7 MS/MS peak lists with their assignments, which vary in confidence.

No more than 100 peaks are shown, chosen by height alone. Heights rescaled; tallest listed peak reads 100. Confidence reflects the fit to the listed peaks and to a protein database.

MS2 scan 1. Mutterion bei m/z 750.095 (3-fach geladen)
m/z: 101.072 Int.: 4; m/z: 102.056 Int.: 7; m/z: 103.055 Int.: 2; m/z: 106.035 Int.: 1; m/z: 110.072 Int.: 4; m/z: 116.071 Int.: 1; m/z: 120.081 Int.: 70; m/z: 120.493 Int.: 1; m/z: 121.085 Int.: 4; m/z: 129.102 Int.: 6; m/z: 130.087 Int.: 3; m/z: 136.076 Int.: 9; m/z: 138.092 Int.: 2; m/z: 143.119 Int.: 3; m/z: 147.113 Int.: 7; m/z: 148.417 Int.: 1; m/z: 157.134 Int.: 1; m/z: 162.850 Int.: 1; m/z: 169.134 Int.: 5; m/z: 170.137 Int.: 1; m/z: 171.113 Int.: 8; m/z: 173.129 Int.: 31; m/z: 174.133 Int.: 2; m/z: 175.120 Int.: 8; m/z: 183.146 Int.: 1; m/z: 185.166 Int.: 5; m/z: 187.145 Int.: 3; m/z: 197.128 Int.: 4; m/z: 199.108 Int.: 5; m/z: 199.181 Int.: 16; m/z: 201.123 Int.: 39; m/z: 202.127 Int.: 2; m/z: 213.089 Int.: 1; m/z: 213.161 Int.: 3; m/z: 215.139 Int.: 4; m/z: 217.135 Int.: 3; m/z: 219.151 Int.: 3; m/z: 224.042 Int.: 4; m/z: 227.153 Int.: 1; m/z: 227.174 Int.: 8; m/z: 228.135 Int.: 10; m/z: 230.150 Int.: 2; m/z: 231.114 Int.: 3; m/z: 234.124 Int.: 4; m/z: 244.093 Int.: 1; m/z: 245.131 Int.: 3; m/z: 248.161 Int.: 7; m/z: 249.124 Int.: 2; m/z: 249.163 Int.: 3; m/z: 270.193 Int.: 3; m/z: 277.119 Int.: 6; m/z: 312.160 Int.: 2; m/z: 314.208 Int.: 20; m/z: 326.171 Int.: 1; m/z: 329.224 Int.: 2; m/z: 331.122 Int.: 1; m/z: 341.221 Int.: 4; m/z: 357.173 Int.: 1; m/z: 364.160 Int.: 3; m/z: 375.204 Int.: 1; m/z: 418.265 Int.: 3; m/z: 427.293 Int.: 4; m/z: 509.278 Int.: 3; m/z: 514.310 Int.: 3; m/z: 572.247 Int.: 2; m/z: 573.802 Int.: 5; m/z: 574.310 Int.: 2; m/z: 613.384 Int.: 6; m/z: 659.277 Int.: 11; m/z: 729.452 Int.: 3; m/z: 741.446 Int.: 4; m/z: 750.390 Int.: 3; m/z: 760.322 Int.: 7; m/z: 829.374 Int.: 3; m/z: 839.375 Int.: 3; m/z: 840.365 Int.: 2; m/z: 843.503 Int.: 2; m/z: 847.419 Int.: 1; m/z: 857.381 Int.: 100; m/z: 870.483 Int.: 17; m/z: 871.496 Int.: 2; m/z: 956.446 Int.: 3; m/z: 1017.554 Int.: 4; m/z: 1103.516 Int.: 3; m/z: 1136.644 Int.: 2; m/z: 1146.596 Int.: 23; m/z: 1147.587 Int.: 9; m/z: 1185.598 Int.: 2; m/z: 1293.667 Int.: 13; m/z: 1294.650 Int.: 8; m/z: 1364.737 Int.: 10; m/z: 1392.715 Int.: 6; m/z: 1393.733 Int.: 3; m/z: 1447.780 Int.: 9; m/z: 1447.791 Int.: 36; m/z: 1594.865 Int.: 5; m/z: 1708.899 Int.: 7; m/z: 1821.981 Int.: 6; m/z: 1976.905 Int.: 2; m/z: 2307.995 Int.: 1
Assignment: TVLILNFPAE(me)GHVNPTLGITK (probable)
Labelled peaks:
- 147.11: y1
- 248.16: y2
- 418.27: y4
- 729.45: y7
- 843.50: y8
- 1136.64: y11
- 1447.79: y14
- 1594.87: y15
- 1708.90: y16
- 1821.98: y17
- 201.12: b2
- 314.21: b3
- 427.29: b4
- 129.10: y1-H2O
- 130.09: y1-NH3
- 230.15: y2-H2O
- 116.07: y2-NH3++
- 173.13: a2
- 341.22: ILN internal
- 375.20: LNF internal
- 110.07: immonium H
- 120.08: immonium F
- 121.09: immonium F M+1
- 174.13: a2 M+1
- 202.13: b2 M+1
- 249.16: y2 M+1

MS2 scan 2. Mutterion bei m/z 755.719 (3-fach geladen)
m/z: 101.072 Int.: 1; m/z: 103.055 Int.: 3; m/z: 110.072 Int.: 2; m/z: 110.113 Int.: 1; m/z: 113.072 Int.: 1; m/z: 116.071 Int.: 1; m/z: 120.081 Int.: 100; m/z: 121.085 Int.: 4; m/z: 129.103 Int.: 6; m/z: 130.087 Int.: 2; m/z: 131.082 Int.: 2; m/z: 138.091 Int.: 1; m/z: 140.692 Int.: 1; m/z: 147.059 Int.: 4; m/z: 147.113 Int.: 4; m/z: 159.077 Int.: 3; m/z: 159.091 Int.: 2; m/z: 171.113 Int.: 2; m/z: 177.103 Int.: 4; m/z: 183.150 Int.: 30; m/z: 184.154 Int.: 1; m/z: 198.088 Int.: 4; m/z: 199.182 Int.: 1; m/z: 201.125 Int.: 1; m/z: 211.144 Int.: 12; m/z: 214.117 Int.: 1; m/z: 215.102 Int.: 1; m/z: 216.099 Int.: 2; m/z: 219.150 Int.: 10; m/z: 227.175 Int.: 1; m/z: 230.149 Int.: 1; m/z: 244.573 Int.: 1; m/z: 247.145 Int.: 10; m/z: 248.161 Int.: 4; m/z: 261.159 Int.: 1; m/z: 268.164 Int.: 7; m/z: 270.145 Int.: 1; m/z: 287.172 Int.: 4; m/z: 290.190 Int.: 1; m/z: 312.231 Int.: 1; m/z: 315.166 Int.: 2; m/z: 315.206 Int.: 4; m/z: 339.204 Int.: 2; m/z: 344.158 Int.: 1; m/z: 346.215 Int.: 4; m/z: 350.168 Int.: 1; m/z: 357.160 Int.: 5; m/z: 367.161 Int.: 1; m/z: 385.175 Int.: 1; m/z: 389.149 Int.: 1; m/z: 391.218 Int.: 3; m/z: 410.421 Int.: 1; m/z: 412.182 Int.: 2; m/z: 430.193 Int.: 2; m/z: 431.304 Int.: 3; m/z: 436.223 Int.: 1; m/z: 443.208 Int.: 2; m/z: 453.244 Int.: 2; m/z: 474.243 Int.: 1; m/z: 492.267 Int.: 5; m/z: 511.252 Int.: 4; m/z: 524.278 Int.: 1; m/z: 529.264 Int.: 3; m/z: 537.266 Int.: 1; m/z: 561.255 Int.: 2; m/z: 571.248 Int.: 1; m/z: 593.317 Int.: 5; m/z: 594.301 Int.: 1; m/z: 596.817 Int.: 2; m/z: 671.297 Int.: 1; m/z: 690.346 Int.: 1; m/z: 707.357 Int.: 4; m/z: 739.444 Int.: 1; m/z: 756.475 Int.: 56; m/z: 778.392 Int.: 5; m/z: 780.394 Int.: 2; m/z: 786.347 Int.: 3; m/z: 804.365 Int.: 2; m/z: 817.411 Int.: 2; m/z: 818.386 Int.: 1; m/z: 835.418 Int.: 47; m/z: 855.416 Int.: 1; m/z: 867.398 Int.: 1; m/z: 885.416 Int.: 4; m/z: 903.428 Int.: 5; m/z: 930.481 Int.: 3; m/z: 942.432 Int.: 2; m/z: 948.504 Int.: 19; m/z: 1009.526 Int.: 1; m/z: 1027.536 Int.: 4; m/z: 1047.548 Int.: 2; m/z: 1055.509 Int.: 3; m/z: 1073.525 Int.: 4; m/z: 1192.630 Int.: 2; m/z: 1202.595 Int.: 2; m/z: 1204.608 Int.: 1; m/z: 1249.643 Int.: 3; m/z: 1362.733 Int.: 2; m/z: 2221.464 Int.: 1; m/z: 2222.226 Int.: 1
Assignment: GTGVDVC[+71.0371]TVIGFPLGANTTE[+14.0157]TK (uncertain)
Labelled peaks:
- 147.11: y1
- 248.16: y2
- 391.22: y3
- 492.27: y4
- 593.32: y5
- 707.36: y6
- 778.39: y7
- 835.42: y8
- 948.50: y9
- 1192.63: y11
- 596.82: y11++
- 1249.64: y12
- 1362.73: y13
- 159.08: b2
- 216.10: b3
- 315.17: b4
- 430.19: b5
- 529.26: b6
- 804.37: b8
- 903.43: b9
- 1073.53: b11
- 129.10: y1-H2O
- 130.09: y1-NH3
- 230.15: y2-H2O
- 116.07: y2-NH3++
- 817.41: y8-H2O
- 818.39: y8-NH3
- 930.48: y9-H2O
- 1027.54: y10-H2O
- 198.09: b3-H2O
- 412.18: b5-H2O
- 511.25: b6-H2O
- 786.35: b8-H2O
- 885.42: b9-H2O
- 1202.60: b12-H2O
- 131.08: a2
- 287.17: a4
- 171.11: IG internal
- 183.15: PL-CO internal
- 201.13: TV internal
- 211.14: PL internal
- 215.10: VD internal
- 268.16: PLG internal
- 339.20: PLGA internal
- 344.16: GANT internal
- 389.15: DVC[+71.0371] internal
- 453.24: PLGAN internal
- 474.24: VC[+71.0371]TV internal
- 120.08: immonium F
- 121.09: immonium F M+1
- 184.15: PL-CO internal M+1

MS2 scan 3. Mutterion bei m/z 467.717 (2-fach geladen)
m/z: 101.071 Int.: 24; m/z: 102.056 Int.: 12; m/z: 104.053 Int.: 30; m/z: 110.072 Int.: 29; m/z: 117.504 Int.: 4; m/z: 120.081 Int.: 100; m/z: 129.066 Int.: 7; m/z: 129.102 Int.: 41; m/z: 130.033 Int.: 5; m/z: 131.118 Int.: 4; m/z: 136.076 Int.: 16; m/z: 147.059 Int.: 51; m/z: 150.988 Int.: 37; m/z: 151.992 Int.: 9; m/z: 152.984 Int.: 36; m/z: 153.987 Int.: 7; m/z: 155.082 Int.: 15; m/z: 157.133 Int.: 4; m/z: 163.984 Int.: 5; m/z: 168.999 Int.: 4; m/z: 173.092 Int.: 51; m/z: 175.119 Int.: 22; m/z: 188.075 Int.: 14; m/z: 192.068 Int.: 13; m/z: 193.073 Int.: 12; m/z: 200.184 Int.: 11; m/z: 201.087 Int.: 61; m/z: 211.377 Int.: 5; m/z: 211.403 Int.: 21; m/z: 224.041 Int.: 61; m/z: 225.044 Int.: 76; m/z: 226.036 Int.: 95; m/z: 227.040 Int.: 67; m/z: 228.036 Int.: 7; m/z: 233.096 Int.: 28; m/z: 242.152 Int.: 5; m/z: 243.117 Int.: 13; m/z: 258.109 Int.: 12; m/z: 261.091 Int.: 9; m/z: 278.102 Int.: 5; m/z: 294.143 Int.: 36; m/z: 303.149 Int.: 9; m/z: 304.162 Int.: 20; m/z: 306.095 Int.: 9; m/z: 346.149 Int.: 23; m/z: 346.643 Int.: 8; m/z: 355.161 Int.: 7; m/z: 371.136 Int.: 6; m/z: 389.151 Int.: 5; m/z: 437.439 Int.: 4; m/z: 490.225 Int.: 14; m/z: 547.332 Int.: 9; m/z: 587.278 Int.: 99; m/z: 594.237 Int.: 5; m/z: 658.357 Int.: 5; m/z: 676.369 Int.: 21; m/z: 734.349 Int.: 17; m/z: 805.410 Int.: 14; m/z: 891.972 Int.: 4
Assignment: AEFPGEER (secure)
Labelled peaks:
- 175.12: y1
- 304.16: y2
- 490.23: y4
- 587.28: y5
- 294.14: y5++
- 734.35: y6
- 201.09: b2
- 173.09: a2
- 102.06: immonium E
- 120.08: immonium F

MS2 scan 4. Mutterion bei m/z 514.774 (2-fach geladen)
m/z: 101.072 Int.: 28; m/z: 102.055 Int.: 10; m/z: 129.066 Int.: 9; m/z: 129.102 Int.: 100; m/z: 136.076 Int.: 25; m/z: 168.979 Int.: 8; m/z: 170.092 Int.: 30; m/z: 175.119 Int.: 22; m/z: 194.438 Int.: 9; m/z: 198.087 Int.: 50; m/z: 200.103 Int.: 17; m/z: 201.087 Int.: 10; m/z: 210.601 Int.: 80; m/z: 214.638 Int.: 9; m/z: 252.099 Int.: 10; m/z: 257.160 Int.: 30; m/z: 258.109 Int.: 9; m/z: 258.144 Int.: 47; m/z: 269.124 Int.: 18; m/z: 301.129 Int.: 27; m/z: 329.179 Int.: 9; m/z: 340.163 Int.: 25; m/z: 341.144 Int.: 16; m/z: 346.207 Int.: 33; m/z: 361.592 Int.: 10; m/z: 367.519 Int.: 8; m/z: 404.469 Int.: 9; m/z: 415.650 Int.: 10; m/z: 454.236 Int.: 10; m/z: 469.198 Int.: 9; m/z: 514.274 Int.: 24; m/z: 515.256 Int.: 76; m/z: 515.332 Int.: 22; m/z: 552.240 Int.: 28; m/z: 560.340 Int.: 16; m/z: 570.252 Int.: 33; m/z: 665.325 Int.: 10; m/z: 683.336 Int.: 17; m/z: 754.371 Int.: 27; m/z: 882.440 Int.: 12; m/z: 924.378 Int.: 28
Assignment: QS(-h2o)AAETIAQK (uncertain); alternatively QSAAE(-h2o)TIAQK (uncertain); alternatively QSAAET(-h2o)IAQK (outside chance)
Labelled peaks (best match):
- 346.21: y3
- 560.34: y5
- 198.09: b2
- 269.12: b3
- 340.16: b4
- 469.20: b5
- 570.25: b6
- 683.34: b7
- 754.37: b8
- 882.44: b9
- 129.10: y1-H2O
- 257.16: y2-H2O
- 258.14: y2-NH3
- 329.18: y3-NH3
- 252.10: b3-NH3
- 552.24: b6-H2O
- 665.33: b7-H2O
- 101.07: a1
- 170.09: a2
- 200.10: AQ internal
- 201.09: AE internal
- 341.14: S(-h2o)AAE internal
- 102.06: immonium E

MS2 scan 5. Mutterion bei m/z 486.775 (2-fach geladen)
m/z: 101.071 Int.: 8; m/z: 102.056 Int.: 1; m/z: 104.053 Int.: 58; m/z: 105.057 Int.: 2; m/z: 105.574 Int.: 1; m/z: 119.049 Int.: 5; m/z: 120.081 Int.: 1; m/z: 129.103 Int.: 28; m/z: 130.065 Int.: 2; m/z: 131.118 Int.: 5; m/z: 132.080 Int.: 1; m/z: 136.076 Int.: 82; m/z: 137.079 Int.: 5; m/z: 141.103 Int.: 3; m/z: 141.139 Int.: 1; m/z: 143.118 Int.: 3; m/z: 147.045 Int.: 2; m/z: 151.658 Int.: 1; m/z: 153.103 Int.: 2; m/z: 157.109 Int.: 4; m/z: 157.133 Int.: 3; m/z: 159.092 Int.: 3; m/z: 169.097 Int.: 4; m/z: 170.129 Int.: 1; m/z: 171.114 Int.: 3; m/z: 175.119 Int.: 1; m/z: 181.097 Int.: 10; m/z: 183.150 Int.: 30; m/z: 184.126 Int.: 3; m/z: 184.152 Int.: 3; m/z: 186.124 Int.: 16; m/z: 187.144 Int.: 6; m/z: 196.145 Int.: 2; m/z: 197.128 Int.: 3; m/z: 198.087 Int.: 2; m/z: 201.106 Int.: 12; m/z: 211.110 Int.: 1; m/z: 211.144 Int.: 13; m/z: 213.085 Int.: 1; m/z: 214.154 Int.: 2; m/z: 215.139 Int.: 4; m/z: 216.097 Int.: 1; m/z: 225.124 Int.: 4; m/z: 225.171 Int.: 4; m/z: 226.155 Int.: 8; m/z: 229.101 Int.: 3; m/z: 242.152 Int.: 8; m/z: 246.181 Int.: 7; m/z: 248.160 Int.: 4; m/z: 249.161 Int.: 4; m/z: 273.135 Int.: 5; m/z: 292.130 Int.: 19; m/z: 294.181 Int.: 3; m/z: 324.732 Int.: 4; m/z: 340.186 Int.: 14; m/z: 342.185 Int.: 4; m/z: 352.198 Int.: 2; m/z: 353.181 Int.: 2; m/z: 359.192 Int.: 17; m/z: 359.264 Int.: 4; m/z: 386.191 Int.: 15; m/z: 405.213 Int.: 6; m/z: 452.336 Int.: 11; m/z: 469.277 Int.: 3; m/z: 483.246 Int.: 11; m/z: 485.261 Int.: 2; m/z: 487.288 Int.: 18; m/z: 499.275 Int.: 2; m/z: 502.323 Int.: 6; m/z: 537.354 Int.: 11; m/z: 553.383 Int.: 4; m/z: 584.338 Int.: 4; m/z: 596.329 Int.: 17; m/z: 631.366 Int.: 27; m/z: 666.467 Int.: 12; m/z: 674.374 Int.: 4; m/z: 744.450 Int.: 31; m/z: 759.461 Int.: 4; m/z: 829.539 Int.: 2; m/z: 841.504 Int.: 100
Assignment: MPIEE(me)LVK (probable)
Labelled peaks:
- 246.18: y2
- 359.26: y3
- 502.32: y4
- 631.37: y5
- 744.45: y6
- 841.50: y7
- 229.10: b2
- 342.19: b3
- 129.10: y1-H2O
- 201.11: a2
- 340.19: PIE internal
- 386.19: IEE(me) internal
- 483.25: PIEE(me) internal
- 485.26: EE(me)LV internal
- 499.28: IEE(me)L internal
- 596.33: PIEE(me)L internal
- 102.06: immonium E
- 104.05: immonium M
- 105.06: immonium M M+1

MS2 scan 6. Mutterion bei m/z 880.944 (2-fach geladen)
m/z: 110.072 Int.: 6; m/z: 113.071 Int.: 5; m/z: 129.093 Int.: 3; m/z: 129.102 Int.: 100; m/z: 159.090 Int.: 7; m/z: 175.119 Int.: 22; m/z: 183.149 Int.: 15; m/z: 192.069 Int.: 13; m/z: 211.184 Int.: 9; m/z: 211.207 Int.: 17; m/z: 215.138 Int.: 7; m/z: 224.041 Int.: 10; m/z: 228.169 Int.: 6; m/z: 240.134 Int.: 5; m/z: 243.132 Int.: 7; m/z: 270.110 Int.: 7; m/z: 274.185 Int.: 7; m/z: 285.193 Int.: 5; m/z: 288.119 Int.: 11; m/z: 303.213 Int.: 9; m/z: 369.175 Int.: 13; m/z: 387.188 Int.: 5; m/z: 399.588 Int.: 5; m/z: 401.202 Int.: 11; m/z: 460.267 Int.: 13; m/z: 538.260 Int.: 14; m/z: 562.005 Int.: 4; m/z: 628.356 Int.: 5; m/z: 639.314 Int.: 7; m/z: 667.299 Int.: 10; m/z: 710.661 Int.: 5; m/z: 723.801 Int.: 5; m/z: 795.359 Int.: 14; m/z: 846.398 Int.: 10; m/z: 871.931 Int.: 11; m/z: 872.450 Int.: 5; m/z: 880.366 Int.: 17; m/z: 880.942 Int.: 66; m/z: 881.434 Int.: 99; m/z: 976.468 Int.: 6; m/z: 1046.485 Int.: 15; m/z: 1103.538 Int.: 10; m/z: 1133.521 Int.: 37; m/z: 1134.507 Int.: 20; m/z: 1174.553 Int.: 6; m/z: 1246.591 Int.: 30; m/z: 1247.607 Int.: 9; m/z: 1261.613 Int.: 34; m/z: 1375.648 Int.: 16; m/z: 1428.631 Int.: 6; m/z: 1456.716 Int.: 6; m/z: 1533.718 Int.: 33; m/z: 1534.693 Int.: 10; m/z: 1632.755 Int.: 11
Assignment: KVGTELSAEEQEWVR (secure)
Labelled peaks:
- 175.12: y1
- 274.19: y2
- 460.27: y3
- 846.40: y6
- 1046.49: y8
- 1133.52: y9
- 1246.59: y10
- 1375.65: y11
- 1533.72: y13
- 1632.76: y14
- 228.17: b2
- 285.19: b3
- 628.36: b6
- 871.93: precursor-H2O++
- 880.94: precursor++
- 288.12: GTE internal
- 387.19: VGTE internal
- 401.20: GTEL internal
- 159.09: immonium W

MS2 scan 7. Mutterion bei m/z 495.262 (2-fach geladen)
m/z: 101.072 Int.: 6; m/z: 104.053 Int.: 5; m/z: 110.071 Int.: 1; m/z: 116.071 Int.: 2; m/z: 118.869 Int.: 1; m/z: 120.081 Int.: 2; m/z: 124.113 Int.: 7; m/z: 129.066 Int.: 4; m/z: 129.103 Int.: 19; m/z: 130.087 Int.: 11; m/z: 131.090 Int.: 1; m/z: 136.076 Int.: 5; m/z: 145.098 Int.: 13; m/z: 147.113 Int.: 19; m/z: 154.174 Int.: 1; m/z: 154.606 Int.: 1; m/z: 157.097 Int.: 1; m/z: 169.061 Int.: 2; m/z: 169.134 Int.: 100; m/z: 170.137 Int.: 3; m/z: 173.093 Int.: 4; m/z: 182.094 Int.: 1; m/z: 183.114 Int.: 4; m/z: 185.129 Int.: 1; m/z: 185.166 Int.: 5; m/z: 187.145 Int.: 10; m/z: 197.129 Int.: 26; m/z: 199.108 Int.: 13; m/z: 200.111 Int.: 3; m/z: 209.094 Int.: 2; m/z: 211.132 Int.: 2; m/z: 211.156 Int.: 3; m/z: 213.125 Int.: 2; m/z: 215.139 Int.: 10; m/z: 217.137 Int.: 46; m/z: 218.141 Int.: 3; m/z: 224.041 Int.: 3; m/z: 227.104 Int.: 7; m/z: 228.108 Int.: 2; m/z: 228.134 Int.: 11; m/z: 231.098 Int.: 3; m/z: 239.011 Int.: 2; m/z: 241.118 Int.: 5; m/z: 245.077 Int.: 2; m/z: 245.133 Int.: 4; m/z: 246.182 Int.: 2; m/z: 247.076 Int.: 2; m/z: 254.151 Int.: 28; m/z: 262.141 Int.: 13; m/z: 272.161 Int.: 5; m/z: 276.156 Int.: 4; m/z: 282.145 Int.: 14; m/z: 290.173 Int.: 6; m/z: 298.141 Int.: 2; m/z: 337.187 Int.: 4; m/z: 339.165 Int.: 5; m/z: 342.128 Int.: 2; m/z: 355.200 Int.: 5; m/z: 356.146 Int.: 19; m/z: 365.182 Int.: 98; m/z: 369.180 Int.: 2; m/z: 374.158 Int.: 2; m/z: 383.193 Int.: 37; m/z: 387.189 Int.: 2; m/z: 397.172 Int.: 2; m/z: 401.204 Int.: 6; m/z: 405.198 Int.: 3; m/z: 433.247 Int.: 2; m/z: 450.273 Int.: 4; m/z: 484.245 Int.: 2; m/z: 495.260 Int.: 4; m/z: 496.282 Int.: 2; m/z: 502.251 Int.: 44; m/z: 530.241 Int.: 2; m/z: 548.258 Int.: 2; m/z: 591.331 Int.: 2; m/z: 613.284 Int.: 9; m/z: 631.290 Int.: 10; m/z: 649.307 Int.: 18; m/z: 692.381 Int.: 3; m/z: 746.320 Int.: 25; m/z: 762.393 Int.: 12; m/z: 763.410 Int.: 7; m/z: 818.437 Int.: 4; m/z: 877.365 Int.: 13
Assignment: AGVITEEE(me)K (outside chance); alternatively AGVITE(me)EEK (outside chance)
Labelled peaks (best match):
- 147.11: y1
- 290.17: y2
- 548.26: y4
- 649.31: y5
- 762.39: y6
- 129.07: b2
- 228.13: b3
- 129.10: y1-H2O
- 130.09: y1-NH3
- 272.16: y2-H2O
- 401.20: y3-H2O
- 530.24: y4-H2O
- 631.29: y5-H2O
- 101.07: a2
- 495.26: precursor++
- 131.09: y1-NH3 M+1

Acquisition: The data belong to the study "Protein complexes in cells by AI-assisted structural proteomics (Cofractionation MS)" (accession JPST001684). Species of origin: Bacillus subtilis subsp. subtilis str. 168. Proteolysis was carried out with trypsin. Tandem mass spectra were obtained on Q Exactive.